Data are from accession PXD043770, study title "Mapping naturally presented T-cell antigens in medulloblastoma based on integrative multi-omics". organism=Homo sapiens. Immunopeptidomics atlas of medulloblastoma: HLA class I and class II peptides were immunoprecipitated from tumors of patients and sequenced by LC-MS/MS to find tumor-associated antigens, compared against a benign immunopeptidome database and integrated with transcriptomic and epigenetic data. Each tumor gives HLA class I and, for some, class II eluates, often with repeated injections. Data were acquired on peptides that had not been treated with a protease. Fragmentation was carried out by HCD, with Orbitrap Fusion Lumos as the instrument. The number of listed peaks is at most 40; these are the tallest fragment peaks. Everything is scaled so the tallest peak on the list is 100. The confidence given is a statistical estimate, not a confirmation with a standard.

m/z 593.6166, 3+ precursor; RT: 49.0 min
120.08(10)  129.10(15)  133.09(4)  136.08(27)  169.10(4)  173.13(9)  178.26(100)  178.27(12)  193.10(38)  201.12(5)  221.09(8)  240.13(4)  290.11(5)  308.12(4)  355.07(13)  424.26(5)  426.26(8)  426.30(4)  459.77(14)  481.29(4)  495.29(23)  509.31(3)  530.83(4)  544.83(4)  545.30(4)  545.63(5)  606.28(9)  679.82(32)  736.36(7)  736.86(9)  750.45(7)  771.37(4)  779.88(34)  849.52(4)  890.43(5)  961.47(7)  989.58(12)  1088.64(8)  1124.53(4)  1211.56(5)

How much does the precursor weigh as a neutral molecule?
The neutral mass is 1777.828 Da, from (m/z − 1.00728) × 3.

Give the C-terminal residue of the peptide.
It is glutamate (E).

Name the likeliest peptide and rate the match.
GYSIFSYATKRQDNE [0.99]

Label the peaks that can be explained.
a2 193.10
y13^2+ 779.88
y11^2+ 679.82
Imm-Y 136.08
Imm-F 120.08
int SI-CO 173.13
y10^2+ 606.28
y12^2+ isotope 736.86
b2 221.09
y12^2+ 736.36
y8 961.47
y7 890.43
y10 1211.56
b3-H2O 290.11
int SI 201.12
b3 308.12
y9 1124.53
y6-H2O 771.37

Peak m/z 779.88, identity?
Assignment for m/z 779.88: y13^2+, i.e. the last 13 residues (SIFSYATKRQDNE), charge 2+.

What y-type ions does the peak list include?
y7, y8, y9, y10, y11, y12 and y13.